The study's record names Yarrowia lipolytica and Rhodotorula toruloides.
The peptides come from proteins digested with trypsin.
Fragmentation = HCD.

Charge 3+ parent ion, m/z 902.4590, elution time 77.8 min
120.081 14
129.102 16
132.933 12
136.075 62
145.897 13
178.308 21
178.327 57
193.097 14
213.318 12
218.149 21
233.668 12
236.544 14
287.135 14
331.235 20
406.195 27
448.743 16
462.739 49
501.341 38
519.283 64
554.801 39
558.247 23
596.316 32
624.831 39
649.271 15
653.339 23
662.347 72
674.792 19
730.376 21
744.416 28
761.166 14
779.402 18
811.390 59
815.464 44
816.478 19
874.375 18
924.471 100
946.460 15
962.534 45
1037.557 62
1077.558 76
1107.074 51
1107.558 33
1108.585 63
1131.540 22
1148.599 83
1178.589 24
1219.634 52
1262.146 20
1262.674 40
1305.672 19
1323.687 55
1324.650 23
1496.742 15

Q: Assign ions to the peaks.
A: 218.15 (y2) | 331.24 (y3) | 501.34 (y5) | 815.46 (y8) | 962.53 (y9) | 1077.56 (y10) | 1148.60 (y11) | 1219.63 (y12) | 1496.74 (y15) | 558.25 (b5) | 811.39 (b8) | 406.20 (b8(2+)) | 924.47 (b9) | 462.74 (b9(2+)) | 1037.56 (b10) | 519.28 (b10(2+)) | 1108.59 (b11) | 554.80 (b11(2+)) | 1323.69 (b14) | 662.35 (b14(2+)) | 779.40 (b16(2+)) | 1131.54 (b23(2+)) | 129.10 (y1-H2O) | 596.32 (b12-H2O(2+)) | 624.83 (b13-H2O(2+)) | 1305.67 (b14-H2O) | 653.34 (b14-H2O(2+)) | 287.14 (int ATGG) | 120.08 (immonium F) | 136.08 (immonium Y)

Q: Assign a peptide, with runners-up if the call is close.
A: (-17.03)-QHTAHGPVILATGGYAADFAQDGLLAK (0.99)

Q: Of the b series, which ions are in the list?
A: b5, b8, b9, b10, b11, b14, b16 and b23.

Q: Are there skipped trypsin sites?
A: Count: 0.

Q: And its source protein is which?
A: fumarate reductase (NADH) (RHTO0S_11e07008g, A0A061B9B8, Rhodotorula toruloides), residues 182 to 208; it is shared, with other genes numbering 2.

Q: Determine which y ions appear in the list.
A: y2, y3, y5, y8, y9, y10, y11, y12 and y15.